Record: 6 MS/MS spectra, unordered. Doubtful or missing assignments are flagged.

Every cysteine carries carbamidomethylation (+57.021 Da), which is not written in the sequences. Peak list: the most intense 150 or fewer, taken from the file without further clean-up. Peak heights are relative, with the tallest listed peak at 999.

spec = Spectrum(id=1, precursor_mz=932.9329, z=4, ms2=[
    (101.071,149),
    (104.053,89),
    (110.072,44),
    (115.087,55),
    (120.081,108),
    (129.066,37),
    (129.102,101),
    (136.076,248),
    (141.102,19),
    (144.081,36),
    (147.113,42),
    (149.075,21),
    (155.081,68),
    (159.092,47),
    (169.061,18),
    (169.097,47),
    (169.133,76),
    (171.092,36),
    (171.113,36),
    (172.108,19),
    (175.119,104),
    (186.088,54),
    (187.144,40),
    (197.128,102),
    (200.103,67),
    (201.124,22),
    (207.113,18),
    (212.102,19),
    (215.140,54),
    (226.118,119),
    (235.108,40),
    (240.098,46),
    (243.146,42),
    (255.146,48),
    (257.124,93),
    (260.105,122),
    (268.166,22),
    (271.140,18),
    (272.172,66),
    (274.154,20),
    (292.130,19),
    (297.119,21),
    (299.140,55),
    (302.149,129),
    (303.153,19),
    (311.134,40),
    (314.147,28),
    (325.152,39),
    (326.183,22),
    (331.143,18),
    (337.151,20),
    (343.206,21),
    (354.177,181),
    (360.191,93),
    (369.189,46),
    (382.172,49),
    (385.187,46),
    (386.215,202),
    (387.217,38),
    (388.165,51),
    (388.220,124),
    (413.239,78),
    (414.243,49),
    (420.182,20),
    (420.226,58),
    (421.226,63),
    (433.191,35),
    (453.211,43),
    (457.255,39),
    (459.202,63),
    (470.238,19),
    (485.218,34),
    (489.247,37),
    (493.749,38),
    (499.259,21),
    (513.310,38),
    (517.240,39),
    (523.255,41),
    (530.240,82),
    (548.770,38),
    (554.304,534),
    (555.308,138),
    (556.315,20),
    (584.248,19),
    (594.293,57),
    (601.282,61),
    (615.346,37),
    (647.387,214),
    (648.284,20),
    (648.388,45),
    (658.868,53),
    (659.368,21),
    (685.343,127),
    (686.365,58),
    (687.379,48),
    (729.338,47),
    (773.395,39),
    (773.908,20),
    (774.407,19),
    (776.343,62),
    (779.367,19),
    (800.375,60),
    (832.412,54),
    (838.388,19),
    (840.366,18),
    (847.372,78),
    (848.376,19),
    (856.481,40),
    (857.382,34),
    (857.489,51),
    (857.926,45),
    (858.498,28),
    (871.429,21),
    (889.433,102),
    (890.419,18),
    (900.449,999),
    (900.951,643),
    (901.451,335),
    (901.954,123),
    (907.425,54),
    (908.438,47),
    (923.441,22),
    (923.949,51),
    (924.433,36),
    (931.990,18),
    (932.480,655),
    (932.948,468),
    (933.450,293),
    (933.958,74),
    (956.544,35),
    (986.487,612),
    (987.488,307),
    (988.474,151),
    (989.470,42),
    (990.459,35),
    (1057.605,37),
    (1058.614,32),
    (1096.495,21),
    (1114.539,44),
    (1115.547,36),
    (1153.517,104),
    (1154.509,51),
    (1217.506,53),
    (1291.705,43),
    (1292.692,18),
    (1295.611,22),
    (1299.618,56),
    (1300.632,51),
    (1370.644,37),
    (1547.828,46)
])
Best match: MQQAAAQAGMPQQYMQAPVYYAGQQPGFMPAPGGR at M+2 85%
Theoretical neutral mass: 3725.7000 Da; Cleavages seen: 19 of 34; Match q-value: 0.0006; Protein's organism: Neurospora crassa
What each peak is:
m/z 175.119: y1
m/z 386.215: y4
m/z 457.255: y5
m/z 554.304: y6
m/z 685.343: y7
m/z 832.412: y8
m/z 889.433: y9
m/z 986.487: y10
m/z 493.749: y10++
m/z 1114.539: y11
m/z 1299.618: y13
m/z 1370.644: y14
m/z 260.105: b2
m/z 388.165: b3
m/z 459.202: b4
m/z 530.240: b5
m/z 601.282: b6
m/z 729.338: b7
m/z 800.375: b8
m/z 857.382: b9
m/z 369.189: y4-NH3
m/z 584.248: b6-NH3
m/z 840.366: b9-NH3
m/z 212.102: internal-PGG
m/z 226.118: internal-APG
m/z 257.124: internal-QAG
m/z 268.166: internal-APV
m/z 271.140: internal-QAA
m/z 292.130: internal-YAG
m/z 302.149: internal-PGF
m/z 314.147: internal-GQQ
m/z 331.143: internal-MQA
m/z 354.177: internal-PQQ
m/z 360.191: internal-PVY
m/z 433.191: internal-PGFM
m/z 485.218: internal-MPQQ
m/z 517.240: internal-PQQY
m/z 523.255: internal-PVYY
m/z 594.293: internal-PVYYA
m/z 648.284: internal-PQQYM
m/z 776.343: internal-PQQYMQ
m/z 101.071: imm(Q)
m/z 104.053: imm(M)
m/z 120.081: imm(F)
m/z 136.076: imm(Y)
m/z 303.153: internal-PGF M+1
m/z 387.217: y4 M+1
m/z 555.308: y6 M+1
m/z 556.315: y6 M+2
m/z 987.488: y10 M+1
m/z 1115.547: y11 M+1
m/z 1300.632: y13 M+1

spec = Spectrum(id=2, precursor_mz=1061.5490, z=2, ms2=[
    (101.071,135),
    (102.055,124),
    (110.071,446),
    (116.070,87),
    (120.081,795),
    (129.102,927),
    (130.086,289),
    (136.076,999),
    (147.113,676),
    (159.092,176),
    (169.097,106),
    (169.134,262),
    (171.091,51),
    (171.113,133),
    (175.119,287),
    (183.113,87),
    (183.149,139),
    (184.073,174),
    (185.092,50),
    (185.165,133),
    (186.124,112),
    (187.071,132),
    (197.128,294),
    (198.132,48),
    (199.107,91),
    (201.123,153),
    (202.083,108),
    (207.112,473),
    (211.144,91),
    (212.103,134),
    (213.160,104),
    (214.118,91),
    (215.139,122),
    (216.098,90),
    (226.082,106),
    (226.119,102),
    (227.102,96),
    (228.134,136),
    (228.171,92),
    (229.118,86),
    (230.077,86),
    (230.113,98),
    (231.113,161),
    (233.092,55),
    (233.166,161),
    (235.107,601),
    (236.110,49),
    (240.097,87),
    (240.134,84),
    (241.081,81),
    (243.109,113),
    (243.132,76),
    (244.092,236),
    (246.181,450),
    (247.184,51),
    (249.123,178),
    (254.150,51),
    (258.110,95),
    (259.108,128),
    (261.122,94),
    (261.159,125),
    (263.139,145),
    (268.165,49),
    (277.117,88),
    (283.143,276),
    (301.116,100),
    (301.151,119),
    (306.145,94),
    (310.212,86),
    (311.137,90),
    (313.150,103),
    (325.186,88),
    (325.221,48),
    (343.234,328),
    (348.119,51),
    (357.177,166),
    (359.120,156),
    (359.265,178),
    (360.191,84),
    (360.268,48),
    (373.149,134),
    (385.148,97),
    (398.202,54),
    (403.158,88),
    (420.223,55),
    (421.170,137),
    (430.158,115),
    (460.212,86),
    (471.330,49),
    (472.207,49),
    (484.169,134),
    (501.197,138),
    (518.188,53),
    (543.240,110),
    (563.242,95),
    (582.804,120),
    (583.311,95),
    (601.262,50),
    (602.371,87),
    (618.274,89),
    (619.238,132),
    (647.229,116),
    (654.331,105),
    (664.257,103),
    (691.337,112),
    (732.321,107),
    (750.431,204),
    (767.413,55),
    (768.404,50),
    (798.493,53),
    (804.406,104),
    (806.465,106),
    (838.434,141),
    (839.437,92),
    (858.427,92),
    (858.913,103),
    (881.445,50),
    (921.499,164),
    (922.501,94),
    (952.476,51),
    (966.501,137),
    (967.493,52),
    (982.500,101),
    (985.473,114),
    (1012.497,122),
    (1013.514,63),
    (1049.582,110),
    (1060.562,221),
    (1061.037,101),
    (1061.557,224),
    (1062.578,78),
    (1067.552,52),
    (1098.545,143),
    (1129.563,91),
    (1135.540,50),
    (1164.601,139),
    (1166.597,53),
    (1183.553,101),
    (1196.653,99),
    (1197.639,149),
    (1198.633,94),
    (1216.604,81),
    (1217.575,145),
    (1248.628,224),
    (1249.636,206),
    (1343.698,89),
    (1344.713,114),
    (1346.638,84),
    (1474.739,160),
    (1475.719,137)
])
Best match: YAADNELFFKDFSNVIVK at M+2 99%
Theoretical neutral mass: 2119.0626 Da; Cleavages seen: 11 of 17; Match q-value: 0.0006; Protein's organism: Neurospora crassa
What each peak is:
m/z 147.113: y1
m/z 246.181: y2
m/z 359.265: y3
m/z 806.465: y7
m/z 921.499: y8
m/z 1049.582: y9
m/z 1196.653: y10
m/z 235.107: b2
m/z 306.145: b3
m/z 421.170: b4
m/z 664.257: b6
m/z 129.102: y1-H2O
m/z 130.086: y1-NH3
m/z 228.171: y2-H2O
m/z 403.158: b4-H2O
m/z 518.188: b5-NH3
m/z 647.229: b6-NH3
m/z 207.112: a2
m/z 258.110: internal-AAD
m/z 301.116: internal-ADN
m/z 301.151: internal-SNV
m/z 357.177: internal-NEL
m/z 359.120: internal-DNE
m/z 430.158: internal-ADNE
m/z 102.055: imm(E)
m/z 120.081: imm(F)
m/z 136.076: imm(Y)
m/z 236.110: b2 M+1
m/z 247.184: y2 M+1
m/z 360.268: y3 M+1
m/z 922.501: y8 M+1

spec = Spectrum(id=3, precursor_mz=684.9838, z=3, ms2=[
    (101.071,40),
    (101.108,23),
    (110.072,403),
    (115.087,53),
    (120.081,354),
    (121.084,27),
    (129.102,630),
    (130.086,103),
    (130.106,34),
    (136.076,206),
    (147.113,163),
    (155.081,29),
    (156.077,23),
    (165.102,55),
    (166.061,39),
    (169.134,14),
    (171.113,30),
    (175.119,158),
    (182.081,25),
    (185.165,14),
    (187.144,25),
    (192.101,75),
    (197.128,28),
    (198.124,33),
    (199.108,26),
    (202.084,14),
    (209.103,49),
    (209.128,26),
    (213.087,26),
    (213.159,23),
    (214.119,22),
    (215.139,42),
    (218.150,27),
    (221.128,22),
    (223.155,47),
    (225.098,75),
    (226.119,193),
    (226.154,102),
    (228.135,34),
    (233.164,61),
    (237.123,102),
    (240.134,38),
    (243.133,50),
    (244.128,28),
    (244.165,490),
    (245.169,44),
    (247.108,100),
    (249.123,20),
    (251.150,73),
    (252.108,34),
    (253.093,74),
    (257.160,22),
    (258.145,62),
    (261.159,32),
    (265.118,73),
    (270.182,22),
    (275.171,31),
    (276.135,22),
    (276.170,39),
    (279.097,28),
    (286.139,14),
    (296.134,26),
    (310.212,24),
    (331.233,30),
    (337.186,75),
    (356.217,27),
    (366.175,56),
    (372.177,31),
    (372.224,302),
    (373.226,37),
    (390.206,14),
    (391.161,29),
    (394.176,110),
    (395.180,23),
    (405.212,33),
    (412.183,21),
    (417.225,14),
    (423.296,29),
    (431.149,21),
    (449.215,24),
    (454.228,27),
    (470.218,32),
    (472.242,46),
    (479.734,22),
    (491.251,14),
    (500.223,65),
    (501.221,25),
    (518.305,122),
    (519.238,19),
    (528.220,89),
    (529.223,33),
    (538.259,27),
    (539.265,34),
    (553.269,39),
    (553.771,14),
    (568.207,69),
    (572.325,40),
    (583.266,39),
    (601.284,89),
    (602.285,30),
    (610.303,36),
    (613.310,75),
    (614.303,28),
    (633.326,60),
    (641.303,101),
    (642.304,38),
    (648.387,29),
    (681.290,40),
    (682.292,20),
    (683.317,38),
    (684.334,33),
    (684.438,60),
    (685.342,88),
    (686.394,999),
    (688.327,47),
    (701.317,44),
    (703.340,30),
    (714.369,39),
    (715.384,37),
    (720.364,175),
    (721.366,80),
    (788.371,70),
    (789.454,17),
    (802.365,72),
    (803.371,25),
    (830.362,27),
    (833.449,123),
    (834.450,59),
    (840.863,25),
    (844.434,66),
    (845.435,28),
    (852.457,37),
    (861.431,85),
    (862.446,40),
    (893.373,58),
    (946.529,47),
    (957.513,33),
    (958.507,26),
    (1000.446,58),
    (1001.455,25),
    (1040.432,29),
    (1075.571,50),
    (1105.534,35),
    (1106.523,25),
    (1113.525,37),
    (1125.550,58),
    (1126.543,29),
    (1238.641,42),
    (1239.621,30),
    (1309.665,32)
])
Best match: FQDHIFPDIHNSGGDPQK at M+1 80% / FQDHIFPDIHN[Deamidated]SGGDPQK 10%
Protein's organism: Neurospora crassa
What each peak is under the best match:
m/z 147.113: y1
m/z 275.171: y2
m/z 372.224: y3
m/z 244.128: y4++
m/z 601.284: y6
m/z 688.327: y7
m/z 802.365: y8
m/z 470.218: y9++
m/z 276.135: b2
m/z 391.161: b3
m/z 528.220: b4
m/z 641.303: b5
m/z 788.371: b6
m/z 1000.446: b8
m/z 1113.525: b9
m/z 840.863: b15++
m/z 129.102: y1-H2O
m/z 130.086: y1-NH3
m/z 257.160: y2-H2O
m/z 258.145: y2-NH3
m/z 500.223: a4
m/z 613.310: a5
m/z 202.084: internal-SGG
m/z 366.175: internal-DHI
m/z 101.071: imm(Q)
m/z 101.108: imm(K)
m/z 110.072: imm(H)
m/z 120.081: imm(F)
m/z 121.084: imm(F) M+1
m/z 130.106: y1-H2O M+1
m/z 373.226: y3 M+1
m/z 529.223: b4 M+1
m/z 602.285: y6 M+1
m/z 642.304: b5 M+1
m/z 803.371: y8 M+1
m/z 1001.455: b8 M+1

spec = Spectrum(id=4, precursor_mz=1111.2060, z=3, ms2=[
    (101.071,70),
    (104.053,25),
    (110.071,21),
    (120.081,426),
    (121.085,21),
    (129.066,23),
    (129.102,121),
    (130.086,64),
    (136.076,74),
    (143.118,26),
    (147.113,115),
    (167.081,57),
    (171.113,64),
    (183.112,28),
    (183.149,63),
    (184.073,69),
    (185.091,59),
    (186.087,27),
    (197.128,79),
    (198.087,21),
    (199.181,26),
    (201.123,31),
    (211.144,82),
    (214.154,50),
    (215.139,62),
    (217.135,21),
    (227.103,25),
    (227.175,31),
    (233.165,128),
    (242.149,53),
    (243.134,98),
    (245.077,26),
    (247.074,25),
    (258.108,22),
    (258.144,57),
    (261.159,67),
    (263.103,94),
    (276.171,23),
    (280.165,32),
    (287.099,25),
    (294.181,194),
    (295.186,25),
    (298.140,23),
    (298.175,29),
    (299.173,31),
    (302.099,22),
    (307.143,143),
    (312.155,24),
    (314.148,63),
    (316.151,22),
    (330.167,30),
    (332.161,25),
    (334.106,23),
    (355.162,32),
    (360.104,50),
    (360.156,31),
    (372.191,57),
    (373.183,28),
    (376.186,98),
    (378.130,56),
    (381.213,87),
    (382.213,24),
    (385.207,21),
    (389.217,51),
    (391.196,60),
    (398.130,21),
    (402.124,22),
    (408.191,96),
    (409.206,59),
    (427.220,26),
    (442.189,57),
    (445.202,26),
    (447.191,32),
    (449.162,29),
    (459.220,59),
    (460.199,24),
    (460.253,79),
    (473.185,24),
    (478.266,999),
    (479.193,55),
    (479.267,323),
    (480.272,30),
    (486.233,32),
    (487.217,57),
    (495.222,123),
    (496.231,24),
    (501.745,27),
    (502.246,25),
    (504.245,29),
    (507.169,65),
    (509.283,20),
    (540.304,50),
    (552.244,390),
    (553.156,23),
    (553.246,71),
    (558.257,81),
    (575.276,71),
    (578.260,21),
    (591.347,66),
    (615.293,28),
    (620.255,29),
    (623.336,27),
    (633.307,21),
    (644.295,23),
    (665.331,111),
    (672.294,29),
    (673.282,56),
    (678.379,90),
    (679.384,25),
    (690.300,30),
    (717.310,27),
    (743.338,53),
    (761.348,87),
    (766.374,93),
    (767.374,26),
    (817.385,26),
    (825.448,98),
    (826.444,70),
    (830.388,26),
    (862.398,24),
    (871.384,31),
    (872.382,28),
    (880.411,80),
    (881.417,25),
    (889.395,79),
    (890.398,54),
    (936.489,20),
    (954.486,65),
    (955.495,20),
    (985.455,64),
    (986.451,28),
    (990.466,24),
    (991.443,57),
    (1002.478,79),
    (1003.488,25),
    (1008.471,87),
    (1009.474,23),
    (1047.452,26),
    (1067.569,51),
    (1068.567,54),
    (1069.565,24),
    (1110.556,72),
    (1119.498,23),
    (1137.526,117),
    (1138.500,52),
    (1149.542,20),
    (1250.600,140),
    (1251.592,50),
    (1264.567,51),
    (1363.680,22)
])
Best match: QLFDADAQLFDLSGLSDMIIEQNTIGSTCK at M+1 99%
Theoretical neutral mass: 3329.5796 Da; Cleavages seen: 22 of 29; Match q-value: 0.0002; Protein's organism: Neurospora crassa
What each peak is:
m/z 147.113: y1
m/z 307.143: y2
m/z 408.191: y3
m/z 495.222: y4
m/z 552.244: y5
m/z 665.331: y6
m/z 766.374: y7
m/z 880.411: y8
m/z 1008.471: y9
m/z 1137.526: y10
m/z 1250.600: y11
m/z 1363.680: y12
m/z 242.149: b2
m/z 389.217: b3
m/z 504.245: b4
m/z 575.276: b5
m/z 690.300: b6
m/z 761.348: b7
m/z 889.395: b8
m/z 1002.478: b9
m/z 1149.542: b10
m/z 1264.567: b11
m/z 129.102: y1-H2O
m/z 130.086: y1-NH3
m/z 862.398: y8-H2O
m/z 990.466: y9-H2O
m/z 991.443: y9-NH3
m/z 1119.498: y10-H2O
m/z 372.191: b3-NH3
m/z 486.233: b4-H2O
m/z 487.217: b4-NH3
m/z 558.257: b5-NH3
m/z 672.294: b6-H2O
m/z 673.282: b6-NH3
m/z 743.338: b7-H2O
m/z 871.384: b8-H2O
m/z 985.455: b9-NH3
m/z 101.071: a1
m/z 214.154: a2
m/z 143.118: internal-GL-CO
m/z 171.113: internal-GL
m/z 183.112: internal-LS-H2O
m/z 197.128: internal-TI-H2O
m/z 199.181: internal-II-CO
m/z 201.123: internal-LS
m/z 215.139: internal-TI
m/z 227.175: internal-II
m/z 233.165: internal-LF-CO
m/z 243.134: internal-IE
m/z 247.074: internal-DM
m/z 258.108: internal-EQ
m/z 258.144: internal-LSG
m/z 261.159: internal-LF
m/z 263.103: internal-FD
m/z 298.140: internal-DLS-H2O
m/z 302.099: internal-DAD
m/z 316.151: internal-DLS
m/z 334.106: internal-SDM
m/z 360.156: internal-DMI
m/z 376.186: internal-LFD
m/z 447.191: internal-LSDM
m/z 449.162: internal-FDAD
m/z 460.253: internal-AQLF
m/z 104.053: imm(M)
m/z 120.081: imm(F)
m/z 121.085: imm(F) M+1
m/z 553.246: y5 M+1
m/z 767.374: y7 M+1
m/z 872.382: b8-H2O M+1
m/z 881.417: y8 M+1
m/z 890.398: b8 M+1
m/z 986.451: b9-NH3 M+1
m/z 1003.488: b9 M+1
m/z 1009.474: y9 M+1

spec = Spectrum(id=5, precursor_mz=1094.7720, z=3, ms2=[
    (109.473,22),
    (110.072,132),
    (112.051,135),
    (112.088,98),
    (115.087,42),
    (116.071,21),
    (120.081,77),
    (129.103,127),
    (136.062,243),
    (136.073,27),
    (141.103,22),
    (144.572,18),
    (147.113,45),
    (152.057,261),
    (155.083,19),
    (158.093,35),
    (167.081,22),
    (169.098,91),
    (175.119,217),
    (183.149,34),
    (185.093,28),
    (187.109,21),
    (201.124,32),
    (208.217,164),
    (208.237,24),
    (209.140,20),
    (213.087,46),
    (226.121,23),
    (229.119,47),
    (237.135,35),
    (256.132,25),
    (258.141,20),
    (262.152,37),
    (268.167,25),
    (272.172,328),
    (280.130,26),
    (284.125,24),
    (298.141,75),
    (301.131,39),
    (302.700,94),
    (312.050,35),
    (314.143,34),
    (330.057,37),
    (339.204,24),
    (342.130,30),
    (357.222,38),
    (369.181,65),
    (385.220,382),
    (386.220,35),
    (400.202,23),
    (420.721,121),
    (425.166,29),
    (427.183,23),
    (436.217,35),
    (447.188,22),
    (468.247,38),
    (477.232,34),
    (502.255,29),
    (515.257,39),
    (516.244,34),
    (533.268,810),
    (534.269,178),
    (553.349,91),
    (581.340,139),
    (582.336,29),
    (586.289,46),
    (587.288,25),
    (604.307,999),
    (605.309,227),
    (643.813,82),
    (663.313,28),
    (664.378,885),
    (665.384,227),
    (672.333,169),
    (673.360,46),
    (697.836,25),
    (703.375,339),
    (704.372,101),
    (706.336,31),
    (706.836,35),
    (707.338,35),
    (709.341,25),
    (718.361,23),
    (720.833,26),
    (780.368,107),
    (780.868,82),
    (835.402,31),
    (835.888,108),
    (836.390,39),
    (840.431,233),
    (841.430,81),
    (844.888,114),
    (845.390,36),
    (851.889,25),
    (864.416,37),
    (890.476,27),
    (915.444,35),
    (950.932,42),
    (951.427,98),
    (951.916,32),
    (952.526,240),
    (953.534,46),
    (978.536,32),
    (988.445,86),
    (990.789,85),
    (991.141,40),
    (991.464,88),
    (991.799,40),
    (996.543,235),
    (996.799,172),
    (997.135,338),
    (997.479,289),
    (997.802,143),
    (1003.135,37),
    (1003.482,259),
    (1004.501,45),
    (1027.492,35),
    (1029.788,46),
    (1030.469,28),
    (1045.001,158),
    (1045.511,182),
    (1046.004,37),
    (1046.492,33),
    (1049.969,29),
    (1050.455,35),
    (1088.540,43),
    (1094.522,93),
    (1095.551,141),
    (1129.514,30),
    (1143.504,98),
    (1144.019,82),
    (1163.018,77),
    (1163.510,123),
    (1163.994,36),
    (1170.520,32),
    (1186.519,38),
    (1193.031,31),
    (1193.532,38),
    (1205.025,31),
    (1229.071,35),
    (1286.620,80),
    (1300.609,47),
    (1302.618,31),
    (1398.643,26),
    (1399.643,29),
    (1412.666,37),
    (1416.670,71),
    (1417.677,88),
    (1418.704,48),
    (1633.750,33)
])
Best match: VERPVT[Phospho]PES[Phospho]EPDEFS[Phospho]GPGEYHVAPSSSR 98%
Theoretical neutral mass: 3281.2993 Da; Cleavages seen: 14 of 27; Protein's organism: Neurospora crassa
What each peak is:
m/z 175.119: y1
m/z 262.152: y2
m/z 436.217: y4
m/z 533.268: y5
m/z 604.307: y6
m/z 703.375: y7
m/z 840.431: y8
m/z 420.721: y8++
m/z 1003.482: y9
m/z 502.255: y9++
m/z 1286.620: y12
m/z 643.813: y12++
m/z 672.333: y13++
m/z 229.119: b2
m/z 385.220: b3
m/z 581.340: b5
m/z 988.445: b8
m/z 158.093: y1-NH3
m/z 515.257: y5-H2O
m/z 516.244: y5-NH3
m/z 586.289: y6-H2O
m/z 663.313: y13-H2O++
m/z 1412.666: y14-H3PO4
m/z 706.836: y14-H3PO4++
m/z 780.368: y15-H3PO4++
m/z 844.888: y16-H3PO4++
m/z 950.932: y18-H3PO4++
m/z 664.378: b6-H3PO4
m/z 890.476: b8-H3PO4
m/z 1186.519: b10-H3PO4
m/z 201.124: a2
m/z 357.222: a3
m/z 553.349: a5
m/z 141.103: internal-AP-CO
m/z 155.083: internal-GP
m/z 167.081: internal-PS-H2O
m/z 169.098: internal-AP
m/z 185.093: internal-PS
m/z 209.140: internal-HV-CO
m/z 213.087: internal-PD
m/z 237.135: internal-HV
m/z 256.132: internal-APS
m/z 268.167: internal-VAP
m/z 284.125: internal-PGE
m/z 301.131: internal-YH
m/z 342.130: internal-EPD
m/z 400.202: internal-YHV
m/z 447.188: internal-PGEY
m/z 110.072: imm(H)
m/z 112.088: imm(R-NH3)
m/z 120.081: imm(F)
m/z 386.220: b3 M+1
m/z 534.269: y5 M+1
m/z 587.288: y6-H2O M+1
m/z 605.309: y6 M+1
m/z 665.384: b6-H3PO4 M+1
m/z 704.372: y7 M+1
m/z 707.338: y14-H3PO4++ M+1
m/z 780.868: y15-H3PO4++ M+1
m/z 841.430: y8 M+1
m/z 845.390: y16-H3PO4++ M+1

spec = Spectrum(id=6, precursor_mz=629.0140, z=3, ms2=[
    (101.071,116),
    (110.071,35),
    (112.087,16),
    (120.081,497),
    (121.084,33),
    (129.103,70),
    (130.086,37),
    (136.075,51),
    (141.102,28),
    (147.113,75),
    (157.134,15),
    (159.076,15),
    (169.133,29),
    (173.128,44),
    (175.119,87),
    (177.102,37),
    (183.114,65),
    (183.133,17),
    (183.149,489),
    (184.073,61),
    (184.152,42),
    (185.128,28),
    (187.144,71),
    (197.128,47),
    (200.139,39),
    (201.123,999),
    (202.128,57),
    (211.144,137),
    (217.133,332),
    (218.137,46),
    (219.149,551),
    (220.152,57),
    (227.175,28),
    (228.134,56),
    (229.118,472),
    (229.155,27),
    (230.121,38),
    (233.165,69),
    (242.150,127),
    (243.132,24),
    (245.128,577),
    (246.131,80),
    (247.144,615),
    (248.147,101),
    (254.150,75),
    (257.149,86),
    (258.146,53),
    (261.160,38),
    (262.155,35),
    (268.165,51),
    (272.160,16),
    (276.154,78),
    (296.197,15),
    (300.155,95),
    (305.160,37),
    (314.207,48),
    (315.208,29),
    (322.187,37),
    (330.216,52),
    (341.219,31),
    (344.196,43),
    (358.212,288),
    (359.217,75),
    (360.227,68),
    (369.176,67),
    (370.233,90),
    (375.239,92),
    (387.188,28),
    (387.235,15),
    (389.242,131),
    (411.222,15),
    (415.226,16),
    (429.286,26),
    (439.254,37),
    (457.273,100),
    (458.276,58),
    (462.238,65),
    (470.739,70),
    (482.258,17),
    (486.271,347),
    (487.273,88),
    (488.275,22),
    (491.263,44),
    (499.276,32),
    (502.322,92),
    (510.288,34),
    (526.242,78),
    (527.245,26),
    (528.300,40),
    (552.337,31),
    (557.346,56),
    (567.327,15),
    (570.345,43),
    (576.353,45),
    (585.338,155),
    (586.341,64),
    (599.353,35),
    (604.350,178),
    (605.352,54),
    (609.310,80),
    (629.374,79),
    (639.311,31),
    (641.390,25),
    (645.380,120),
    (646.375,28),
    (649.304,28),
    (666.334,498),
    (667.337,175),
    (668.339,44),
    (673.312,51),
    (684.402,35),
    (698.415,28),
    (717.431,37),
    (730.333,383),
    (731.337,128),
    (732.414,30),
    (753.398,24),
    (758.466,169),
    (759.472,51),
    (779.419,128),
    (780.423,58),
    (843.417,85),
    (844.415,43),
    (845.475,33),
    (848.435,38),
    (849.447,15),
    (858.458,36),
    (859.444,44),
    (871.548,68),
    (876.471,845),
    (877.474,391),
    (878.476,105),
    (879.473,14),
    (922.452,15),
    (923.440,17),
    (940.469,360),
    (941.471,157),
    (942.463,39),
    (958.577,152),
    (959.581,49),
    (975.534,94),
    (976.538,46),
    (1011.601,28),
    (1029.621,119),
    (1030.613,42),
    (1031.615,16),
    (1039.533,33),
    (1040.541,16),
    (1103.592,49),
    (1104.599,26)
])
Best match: VFIPFIQVPIGFGM[Oxidation]FR at M+1 98%
Theoretical neutral mass: 1883.0168 Da; Cleavages seen: 12 of 15; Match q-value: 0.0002; Protein's organism: Neurospora crassa
What each peak is:
m/z 175.119: y1
m/z 322.187: y2
m/z 526.242: y4
m/z 673.312: y5
m/z 730.333: y6
m/z 843.417: y7
m/z 940.469: y8
m/z 470.739: y8++
m/z 1039.533: y9
m/z 247.144: b2
m/z 360.227: b3
m/z 604.350: b5
m/z 717.431: b6
m/z 305.160: y2-NH3
m/z 609.310: y5-CH4SO
m/z 666.334: y6-CH4SO
m/z 779.419: y7-CH4SO
m/z 876.471: y8-CH4SO
m/z 923.440: y8-NH3
m/z 975.534: y9-CH4SO
m/z 1103.592: y10-CH4SO
m/z 219.149: a2
m/z 576.353: a5
m/z 268.165: internal-PIG
m/z 341.219: internal-IQV
m/z 358.212: internal-FIP
m/z 486.271: internal-PFIQ
m/z 585.338: internal-PFIQV
m/z 101.071: imm(Q)
m/z 112.087: imm(R-NH3)
m/z 120.081: imm(F)
m/z 121.084: imm(F) M+1
m/z 220.152: a2 M+1
m/z 248.147: b2 M+1
m/z 359.217: internal-FIP M+1
m/z 487.273: internal-PFIQ M+1
m/z 488.275: internal-PFIQ M+2
m/z 527.245: y4 M+1
m/z 586.341: internal-PFIQV M+1
m/z 605.352: b5 M+1
m/z 667.337: y6-CH4SO M+1
m/z 668.339: y6-CH4SO M+2
m/z 731.337: y6 M+1
m/z 780.423: y7-CH4SO M+1
m/z 844.415: y7 M+1
m/z 877.474: y8-CH4SO M+1
m/z 878.476: y8-CH4SO M+2
m/z 879.473: y8-CH4SO M+3
m/z 941.471: y8 M+1
m/z 976.538: y9-CH4SO M+1
m/z 1040.541: y9 M+1
m/z 1104.599: y10-CH4SO M+1

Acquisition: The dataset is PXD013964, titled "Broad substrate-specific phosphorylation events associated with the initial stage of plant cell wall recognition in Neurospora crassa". Species sampled: Neurospora crassa. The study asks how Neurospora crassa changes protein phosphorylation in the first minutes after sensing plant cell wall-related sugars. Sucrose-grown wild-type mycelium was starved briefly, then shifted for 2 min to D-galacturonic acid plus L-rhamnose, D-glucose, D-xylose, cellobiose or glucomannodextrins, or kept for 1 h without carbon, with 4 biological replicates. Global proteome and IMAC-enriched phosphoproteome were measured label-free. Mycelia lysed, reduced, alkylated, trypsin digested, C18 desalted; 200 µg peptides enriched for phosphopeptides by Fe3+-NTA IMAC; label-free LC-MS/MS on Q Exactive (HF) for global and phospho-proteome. Digestion: trypsin.